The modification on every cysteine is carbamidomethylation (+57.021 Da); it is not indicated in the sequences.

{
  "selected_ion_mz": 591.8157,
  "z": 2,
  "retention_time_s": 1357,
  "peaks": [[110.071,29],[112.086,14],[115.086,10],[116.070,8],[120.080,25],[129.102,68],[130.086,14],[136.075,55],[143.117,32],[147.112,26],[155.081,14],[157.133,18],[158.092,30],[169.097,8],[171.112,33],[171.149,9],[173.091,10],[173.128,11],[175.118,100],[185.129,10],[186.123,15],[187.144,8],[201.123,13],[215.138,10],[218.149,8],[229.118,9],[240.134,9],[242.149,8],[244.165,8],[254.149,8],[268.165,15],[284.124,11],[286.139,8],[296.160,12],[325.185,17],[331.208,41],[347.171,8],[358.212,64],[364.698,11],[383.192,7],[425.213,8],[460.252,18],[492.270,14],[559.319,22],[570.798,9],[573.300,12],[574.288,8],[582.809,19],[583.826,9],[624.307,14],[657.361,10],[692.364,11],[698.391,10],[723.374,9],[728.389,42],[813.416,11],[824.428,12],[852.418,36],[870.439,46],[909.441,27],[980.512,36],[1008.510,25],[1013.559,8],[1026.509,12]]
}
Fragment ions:
m/z 175.118: y1 +R
m/z 331.208: y3 +GV
m/z 460.252: y4 +E
m/z 559.319: y5 +V
m/z 358.212: y6++ +R
m/z 296.160: b3 +(pyro)-QAL
m/z 624.307: b6 +GDR
m/z 723.374: b7 +V
m/z 852.418: b8 +E
m/z 909.441: b9 +G
m/z 1008.510: b10 +V
m/z 158.092: y1-NH3
m/z 698.391: y6-NH3
m/z 813.416: y7-NH3
m/z 870.439: y8-NH3
m/z 492.270: y9-NH3++
m/z 155.081: a2
m/z 268.165: a3
m/z 824.428: a8
m/z 980.512: a10
m/z 582.809: precursor-H2O++
m/z 143.117: int LG-CO
m/z 157.133: int AL-CO
m/z 171.112: int LG
m/z 185.129: int AL
m/z 201.123: int VE-CO
m/z 229.118: int VE
m/z 242.149: int ALG
m/z 286.139: int LGD
m/z 112.086: imm(R-NH3)
Call: (pyro)-QALGDRVEGVR
Confidence: 99%
PTMs: cyclisation to pyroglutamate on the N-terminus
Theoretical neutral mass: 1181.6153 Da
Explained intensity: 58%
Cleavages seen: 7 of 10
Order not fixed by the main ion series: Q1-L3, G4-D5

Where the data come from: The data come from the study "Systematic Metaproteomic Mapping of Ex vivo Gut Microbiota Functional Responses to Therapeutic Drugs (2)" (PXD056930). Experimental condition: organism: human gut metagenome; material: feces (ex vivo cultured gut microbiota). Peptides were generated by digestion with trypsin. Precursors were fragmented using HCD; instrument: Orbitrap Exploris 480.